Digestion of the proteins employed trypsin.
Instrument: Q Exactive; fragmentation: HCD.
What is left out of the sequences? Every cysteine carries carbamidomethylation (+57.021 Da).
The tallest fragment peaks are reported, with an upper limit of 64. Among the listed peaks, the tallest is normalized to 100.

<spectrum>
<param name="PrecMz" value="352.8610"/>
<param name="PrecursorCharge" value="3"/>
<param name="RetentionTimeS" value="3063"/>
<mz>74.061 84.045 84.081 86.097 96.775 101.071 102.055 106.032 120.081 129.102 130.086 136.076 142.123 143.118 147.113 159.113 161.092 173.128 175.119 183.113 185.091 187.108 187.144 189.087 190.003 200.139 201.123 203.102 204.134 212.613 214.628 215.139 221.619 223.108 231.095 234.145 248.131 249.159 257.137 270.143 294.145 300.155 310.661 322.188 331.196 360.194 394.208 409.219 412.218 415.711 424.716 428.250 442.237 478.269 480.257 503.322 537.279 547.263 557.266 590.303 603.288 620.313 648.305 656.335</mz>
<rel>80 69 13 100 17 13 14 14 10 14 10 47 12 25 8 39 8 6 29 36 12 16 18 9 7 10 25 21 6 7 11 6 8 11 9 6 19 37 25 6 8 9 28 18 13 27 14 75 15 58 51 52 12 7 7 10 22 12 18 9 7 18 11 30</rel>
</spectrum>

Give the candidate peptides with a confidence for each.
LTSVVDAHSK (prob. 99%)

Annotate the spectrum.
147.113: y1 | 74.061: y1^2 | 234.145: y2 | 442.237: y4 | 557.266: y5 | 656.335: y6 | 215.139: b2 | 412.218: b8^2 | 129.102: y1-18 | 130.086: y1-17 | 187.144: a2 | 84.081: K-17 immonium | 86.097: L/I immonium